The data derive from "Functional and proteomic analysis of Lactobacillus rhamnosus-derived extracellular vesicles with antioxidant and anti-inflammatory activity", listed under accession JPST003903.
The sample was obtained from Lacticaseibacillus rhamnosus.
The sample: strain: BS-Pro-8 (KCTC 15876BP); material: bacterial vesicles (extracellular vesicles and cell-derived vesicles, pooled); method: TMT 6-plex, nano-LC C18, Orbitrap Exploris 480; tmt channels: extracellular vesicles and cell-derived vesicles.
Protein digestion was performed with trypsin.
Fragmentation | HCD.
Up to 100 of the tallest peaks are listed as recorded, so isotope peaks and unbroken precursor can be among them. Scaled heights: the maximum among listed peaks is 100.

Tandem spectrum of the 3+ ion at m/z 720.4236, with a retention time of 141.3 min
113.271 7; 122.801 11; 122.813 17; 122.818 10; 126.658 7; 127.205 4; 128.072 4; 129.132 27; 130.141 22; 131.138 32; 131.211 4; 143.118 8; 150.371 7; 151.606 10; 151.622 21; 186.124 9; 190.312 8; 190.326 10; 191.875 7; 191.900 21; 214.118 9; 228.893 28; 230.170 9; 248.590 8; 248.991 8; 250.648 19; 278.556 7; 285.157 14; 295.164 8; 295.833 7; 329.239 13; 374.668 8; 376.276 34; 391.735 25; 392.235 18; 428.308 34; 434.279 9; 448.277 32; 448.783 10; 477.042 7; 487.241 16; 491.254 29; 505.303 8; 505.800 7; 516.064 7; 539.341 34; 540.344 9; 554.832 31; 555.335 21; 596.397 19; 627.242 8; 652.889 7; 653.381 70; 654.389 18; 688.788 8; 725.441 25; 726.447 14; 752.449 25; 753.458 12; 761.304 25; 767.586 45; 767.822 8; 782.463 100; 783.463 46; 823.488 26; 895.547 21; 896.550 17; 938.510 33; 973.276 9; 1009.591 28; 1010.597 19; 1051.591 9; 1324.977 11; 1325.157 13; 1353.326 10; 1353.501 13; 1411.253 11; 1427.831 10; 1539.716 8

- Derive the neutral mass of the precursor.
  Using (m/z − 1.00728) × 3, the mass is 2158.249 Da.

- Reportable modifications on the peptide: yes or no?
  Yes, namely a TMT 6/10/11-plex tag on the N-terminus and a TMT 6/10/11-plex tag on K16.

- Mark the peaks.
  y1 376.276
y2 539.341
y3 653.381
y4 752.449
y5 823.488
y6 938.510
y7 1051.591
b1 329.239
b2 428.308
b4 596.397
b5 725.441
b6 782.463
b7 895.547
b8 1009.591
int(NV-CO) 186.124
int(NV) 214.118
int(GIN) 285.157
intact tag 230.170
tag reporter 129.132
tag reporter 130.141
tag reporter 131.138
y2 isotope 540.344
y3 isotope 654.389
b5 isotope 726.447
y4 isotope 753.458
b6 isotope 783.463
b7 isotope 896.550
b8 isotope 1010.597

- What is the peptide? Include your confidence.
  (tmt)-VVPAEGINVLDAVNYK(tmt)
Probability: 0.99

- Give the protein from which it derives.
  Large ribosomal subunit protein uL4 (rplD, A0A2A5L2Z6), residues 175 to 190.

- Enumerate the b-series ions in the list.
  b1, b2, b4, b5, b6, b7 and b8.